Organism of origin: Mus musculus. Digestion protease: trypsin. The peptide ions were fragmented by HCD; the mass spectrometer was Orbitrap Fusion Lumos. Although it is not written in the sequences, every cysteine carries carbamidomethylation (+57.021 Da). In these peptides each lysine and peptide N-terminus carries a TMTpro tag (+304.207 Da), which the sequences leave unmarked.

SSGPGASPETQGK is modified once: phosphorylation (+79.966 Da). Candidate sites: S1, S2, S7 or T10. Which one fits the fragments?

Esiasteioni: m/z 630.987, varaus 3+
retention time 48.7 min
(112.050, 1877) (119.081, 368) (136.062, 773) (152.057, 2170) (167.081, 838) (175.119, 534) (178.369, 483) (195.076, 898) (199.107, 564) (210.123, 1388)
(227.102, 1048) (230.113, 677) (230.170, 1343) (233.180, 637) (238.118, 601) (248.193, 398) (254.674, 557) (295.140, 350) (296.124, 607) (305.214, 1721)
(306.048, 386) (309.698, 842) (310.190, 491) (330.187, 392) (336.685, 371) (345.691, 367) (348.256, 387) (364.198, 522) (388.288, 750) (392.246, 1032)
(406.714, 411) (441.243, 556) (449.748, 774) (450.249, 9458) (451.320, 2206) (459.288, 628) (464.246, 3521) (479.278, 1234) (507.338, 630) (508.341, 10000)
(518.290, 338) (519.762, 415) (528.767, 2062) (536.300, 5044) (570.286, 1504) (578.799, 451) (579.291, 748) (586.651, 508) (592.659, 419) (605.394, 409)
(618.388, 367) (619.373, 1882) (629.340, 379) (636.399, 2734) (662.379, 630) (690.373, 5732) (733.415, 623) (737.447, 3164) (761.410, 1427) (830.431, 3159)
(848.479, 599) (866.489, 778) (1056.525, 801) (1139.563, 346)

Evidence: y4 at 737.447 and y5 at 866.489. Fits S7. Does not fit T10. A modification at S7 accounts for b3 at 536.300, b5 at 690.373 and b6 at 761.410, whereas one at S2 does not. b3 at 536.300, b5 at 690.373 and b6 at 761.410 will fit S7 but will not fit S1. The modification is located at S7, i.e. SSGPGAS[Phospho]PETQGK.

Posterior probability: 0.99
Fragment ions:
m/z 508.341: y2
m/z 690.373: b5
m/z 536.300: b3
m/z 737.447: y4
m/z 830.431: b7-H3PO4
m/z 636.399: y3
m/z 451.320: y1
m/z 619.373: y3-NH3
m/z 305.214: whole tag
m/z 761.410: b6
m/z 479.278: b2
m/z 227.102: int(PE)
m/z 392.246: b1
m/z 1056.525: b9-H3PO4
m/z 866.489: y5
m/z 230.113: int(TQ)
m/z 662.379: a5
m/z 733.415: a6
m/z 848.479: y5-H2O
m/z 199.107: int(PE-CO)
m/z 254.674: y2^2+
m/z 310.190: y3-NH3^2+
m/z 629.340: y10-H3PO4^2+
m/z 618.388: y3-H2O
m/z 518.290: b3-H2O